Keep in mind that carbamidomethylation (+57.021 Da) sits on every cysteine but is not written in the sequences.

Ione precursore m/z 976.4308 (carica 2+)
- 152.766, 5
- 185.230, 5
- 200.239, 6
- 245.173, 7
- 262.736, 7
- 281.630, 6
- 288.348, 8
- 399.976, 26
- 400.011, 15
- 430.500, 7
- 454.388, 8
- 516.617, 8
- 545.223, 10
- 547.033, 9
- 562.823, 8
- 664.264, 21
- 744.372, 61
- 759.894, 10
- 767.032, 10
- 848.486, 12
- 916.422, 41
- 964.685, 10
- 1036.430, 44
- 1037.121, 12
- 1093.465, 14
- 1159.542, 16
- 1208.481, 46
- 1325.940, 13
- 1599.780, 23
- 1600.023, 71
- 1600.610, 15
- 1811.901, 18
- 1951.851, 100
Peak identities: 664.264 b5; 744.372 y10; 916.422 y12; 1036.430 b8; 1159.542 y14; 1208.481 b10; 1951.851 prec
Call: DRYNDEKDGDGGAAAGGAGR
Estimated confidence: 0.90
Modifications: none
Elemental formula: C76H118N28O33
Monoisotopic mass: 1950.8416 Da
Mass error: +2.8 ppm
Measured neutral mass: 1950.847 Da
Stretches of unproven order: D1-D5, K7-D8, G9-D10, G11-R20

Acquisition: The sample was sourced from Schistosoma mansoni. The sample: material: esophageal fragment; time: adult, 45 days after mouse infection. The enzyme used for digestion was trypsin.